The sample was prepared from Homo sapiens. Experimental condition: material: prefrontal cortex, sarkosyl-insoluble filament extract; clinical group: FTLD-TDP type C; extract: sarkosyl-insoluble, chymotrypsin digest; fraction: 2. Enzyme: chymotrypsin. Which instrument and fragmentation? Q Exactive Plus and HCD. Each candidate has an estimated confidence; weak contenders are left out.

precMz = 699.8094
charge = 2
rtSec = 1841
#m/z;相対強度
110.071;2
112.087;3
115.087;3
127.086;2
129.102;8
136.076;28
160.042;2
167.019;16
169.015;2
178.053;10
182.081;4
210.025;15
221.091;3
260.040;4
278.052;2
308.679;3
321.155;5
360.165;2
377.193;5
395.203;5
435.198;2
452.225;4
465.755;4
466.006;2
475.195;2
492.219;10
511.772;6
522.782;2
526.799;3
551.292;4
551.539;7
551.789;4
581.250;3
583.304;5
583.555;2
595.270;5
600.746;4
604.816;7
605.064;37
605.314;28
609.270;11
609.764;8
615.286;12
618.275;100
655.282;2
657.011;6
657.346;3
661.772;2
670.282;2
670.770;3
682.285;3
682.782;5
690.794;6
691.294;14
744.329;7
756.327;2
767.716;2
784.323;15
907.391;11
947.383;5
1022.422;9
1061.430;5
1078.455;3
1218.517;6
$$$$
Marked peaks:
  182.081 y1 +Y
  452.225 y3 +NR
  615.286 y4 +Y
  744.329 y5 +E
  907.391 y6 +Y
  1022.422 y7 +D
  618.275 y9^2+ +GR
  221.091 b2 +YG
  377.193 b3 +R
  492.219 b4 +D
  655.282 b5 +Y
  784.323 b6 +E
  947.383 b7 +Y
  1061.430 b8 +N
  609.270 b9^2+ +R
  321.155 y2-NH3
  435.198 y3-NH3
  581.250 y8-NH3^2+
  1218.517 y9-NH3
  609.764 y9-NH3^2+
  360.165 b3-NH3
  475.195 b4-NH3
  756.327 a6
  690.794 precursor-H2O^2+
  691.294 precursor-NH3^2+
  112.087 immonium R-NH3
  136.076 immonium Y
Sequences that fit:
  YGRDYEYNRY (secure)
Mass error: +3.0 ppm | Cleavages seen: 9 of 9 | Species: Homo sapiens